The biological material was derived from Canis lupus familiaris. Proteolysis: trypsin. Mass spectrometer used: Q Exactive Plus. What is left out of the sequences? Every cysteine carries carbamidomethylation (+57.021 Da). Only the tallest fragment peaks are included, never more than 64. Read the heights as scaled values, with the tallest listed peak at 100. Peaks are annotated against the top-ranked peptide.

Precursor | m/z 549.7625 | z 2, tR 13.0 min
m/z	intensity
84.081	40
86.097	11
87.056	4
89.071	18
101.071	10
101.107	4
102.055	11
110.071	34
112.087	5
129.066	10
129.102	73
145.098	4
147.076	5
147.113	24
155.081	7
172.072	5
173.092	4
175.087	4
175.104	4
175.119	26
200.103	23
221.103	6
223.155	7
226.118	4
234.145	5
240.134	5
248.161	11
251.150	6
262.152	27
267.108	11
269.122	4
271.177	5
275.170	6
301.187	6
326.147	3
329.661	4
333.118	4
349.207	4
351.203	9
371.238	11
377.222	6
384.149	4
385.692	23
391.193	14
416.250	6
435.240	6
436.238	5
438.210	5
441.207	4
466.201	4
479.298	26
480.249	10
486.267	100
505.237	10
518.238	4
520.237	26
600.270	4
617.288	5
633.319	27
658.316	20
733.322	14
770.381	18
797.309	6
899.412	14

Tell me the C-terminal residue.
Arginine, R.

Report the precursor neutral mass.
1097.510 Da, i.e. (m/z − 1.00728) × 2.

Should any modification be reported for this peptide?
No.

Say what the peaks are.
y1: 175.119
y2: 262.152
y3: 391.193
y4: 520.237
y5: 633.319
y6: 770.381
y6++: 385.692
y7: 899.412
b2: 200.103
b4: 466.201
y7-H2O++: 441.207
y8-H2O++: 505.237
a4: 438.210
Imm-L/I: 86.097
Imm-Q: 101.071
Imm-E: 102.055
Imm-H: 110.071
Imm-R-NH3: 112.087

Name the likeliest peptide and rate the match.
AQEHIEESR, 0.99